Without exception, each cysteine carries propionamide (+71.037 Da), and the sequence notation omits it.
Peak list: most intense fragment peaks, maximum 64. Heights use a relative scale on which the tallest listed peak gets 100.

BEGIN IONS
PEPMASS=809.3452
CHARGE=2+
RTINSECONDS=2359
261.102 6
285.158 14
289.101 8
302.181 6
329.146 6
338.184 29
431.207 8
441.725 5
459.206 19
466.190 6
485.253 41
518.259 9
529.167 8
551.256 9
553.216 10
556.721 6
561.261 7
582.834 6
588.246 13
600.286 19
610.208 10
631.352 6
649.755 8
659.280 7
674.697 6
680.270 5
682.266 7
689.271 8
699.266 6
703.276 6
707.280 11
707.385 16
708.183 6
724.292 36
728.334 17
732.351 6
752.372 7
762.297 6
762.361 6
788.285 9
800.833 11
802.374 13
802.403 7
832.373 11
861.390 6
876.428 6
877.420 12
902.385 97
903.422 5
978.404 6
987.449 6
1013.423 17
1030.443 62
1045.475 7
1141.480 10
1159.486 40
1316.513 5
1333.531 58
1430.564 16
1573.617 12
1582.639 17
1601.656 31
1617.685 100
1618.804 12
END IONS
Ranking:
1) GLNCEQCQDFYR (99%)
PTMs: only the fixed ones; Precursor mass error: +2.9 ppm; Intensity explained: 62%; Bond coverage: 9 of 11; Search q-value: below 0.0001; Neutral mass: 1616.676 Da
Peak annotations: b3 285.158 | y2 338.184 | a4 431.207 | b4 459.206 | y3 485.253 | b5 588.246 | y4 600.286 | y10(2+) 724.292 | y5 728.334 | precursor-NH3(2+) 800.833 | y6 902.385 | y7-NH3 1013.423 | y7 1030.443 | y8-H2O 1141.480 | y8 1159.486 | y9-NH3 1316.513 | y9 1333.531 | y10-NH3 1430.564 | precursor 1617.685

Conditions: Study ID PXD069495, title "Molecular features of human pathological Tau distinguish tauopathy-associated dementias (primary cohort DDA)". The analysed material came from Homo sapiens. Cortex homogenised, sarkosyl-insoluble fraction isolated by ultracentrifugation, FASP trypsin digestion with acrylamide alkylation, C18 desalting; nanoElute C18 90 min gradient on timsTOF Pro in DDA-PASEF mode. The sample: material: cerebral cortex; clinical group: chronic traumatic encephalopathy; extract: sarkosyl-insoluble fraction. Peptides were generated by digestion with trypsin. Acquired on timsTOF Pro.